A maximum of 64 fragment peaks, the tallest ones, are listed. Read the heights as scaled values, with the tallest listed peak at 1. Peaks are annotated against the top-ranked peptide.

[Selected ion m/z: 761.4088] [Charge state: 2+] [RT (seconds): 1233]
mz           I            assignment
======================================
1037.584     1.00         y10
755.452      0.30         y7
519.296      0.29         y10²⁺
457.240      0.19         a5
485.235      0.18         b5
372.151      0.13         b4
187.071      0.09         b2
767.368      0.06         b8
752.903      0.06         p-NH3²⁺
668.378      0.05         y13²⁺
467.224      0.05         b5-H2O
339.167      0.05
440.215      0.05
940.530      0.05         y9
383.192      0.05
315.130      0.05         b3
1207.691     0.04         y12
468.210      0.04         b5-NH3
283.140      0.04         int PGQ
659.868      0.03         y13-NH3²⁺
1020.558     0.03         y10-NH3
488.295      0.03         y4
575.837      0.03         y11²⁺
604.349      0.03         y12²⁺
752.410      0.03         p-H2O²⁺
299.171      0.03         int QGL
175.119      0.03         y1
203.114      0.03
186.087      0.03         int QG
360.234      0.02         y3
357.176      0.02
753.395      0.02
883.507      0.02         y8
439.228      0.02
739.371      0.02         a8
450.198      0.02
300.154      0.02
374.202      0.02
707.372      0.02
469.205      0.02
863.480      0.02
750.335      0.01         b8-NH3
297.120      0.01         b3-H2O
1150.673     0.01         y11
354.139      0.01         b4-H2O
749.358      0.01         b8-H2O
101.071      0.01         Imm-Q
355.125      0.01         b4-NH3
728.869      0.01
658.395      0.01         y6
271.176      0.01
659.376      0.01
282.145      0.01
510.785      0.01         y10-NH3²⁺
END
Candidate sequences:
1. GEQGLPGQPGIQGKR - 0.99
Modifications: none
Error: -1.9 ppm
Bonds covered: 11 of 14
Precursor neutral mass: 1520.803 Da
Residues whose order the peaks leave open: G1-E2, G10-I11, G13-K14

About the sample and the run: The sample: run type: standard. Fragmentation was carried out by HCD. These are synthetic peptides, not a digest.